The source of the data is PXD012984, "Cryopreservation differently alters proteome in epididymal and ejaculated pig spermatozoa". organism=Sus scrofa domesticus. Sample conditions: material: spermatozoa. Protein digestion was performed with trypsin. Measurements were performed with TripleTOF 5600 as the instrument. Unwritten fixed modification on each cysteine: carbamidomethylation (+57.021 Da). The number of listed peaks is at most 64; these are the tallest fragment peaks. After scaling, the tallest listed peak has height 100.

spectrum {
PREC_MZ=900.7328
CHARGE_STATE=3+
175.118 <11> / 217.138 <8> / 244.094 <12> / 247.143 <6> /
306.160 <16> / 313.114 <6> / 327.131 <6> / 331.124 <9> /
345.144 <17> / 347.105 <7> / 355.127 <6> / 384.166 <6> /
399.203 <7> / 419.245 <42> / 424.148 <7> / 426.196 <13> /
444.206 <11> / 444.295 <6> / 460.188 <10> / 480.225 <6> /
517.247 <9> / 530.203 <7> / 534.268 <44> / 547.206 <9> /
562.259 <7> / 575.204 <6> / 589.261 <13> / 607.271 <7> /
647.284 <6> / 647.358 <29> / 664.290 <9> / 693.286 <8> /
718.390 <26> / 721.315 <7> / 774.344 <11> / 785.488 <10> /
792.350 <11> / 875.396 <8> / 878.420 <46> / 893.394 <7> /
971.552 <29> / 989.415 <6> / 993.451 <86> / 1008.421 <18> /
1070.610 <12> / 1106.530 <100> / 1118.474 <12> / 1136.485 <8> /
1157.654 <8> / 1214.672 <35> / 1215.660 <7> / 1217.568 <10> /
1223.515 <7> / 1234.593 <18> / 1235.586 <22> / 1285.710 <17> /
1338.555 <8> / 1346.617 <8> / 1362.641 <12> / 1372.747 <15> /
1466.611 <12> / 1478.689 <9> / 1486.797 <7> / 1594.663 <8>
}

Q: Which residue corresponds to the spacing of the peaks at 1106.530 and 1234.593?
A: Between the peaks lies a gap of 128.063, matching glutamine (Q), for which the residue mass is 128.059.

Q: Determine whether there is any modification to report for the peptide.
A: The answer is no.

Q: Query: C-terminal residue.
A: Arginine, i.e. R.

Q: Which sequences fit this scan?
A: {"VGTADYGGATDQSDQQLDCALDLMR": "99%"}

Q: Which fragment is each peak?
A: 175.118 y1, 306.160 y2, 419.245 y3, 534.268 y4, 647.358 y5, 718.390 y6, 878.420 y7, 993.451 y8, 1106.530 y9, 1234.593 y10, 1362.641 y11, 444.206 b5, 607.271 b6, 664.290 b7, 721.315 b8, 792.350 b9, 893.394 b10, 1008.421 b11, 1136.485 b12, 1223.515 b13, 1338.555 b14, 1466.611 b15, 1594.663 b16, 517.247 y4-NH3, 1217.568 y10-NH3, 426.196 b5-H2O, 589.261 b6-H2O, 774.344 b9-H2O, 875.396 b10-H2O, 1118.474 b12-H2O, 244.094 int. DQ, 313.114 int. DQS-H2O, 331.124 int. DQS, 460.188 int. LDCA, 1235.586 y10 isotope

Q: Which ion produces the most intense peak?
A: The peak at m/z 1106.530 is the ion y9, which here means the last 9 residues (LDCALDLMR), charge 1+.

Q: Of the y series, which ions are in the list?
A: y1, y2, y3, y4, y5, y6, y7, y8, y9, y10 and y11.

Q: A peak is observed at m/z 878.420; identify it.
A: m/z 878.420: y7, the last 7 residues (CALDLMR), charge 1+.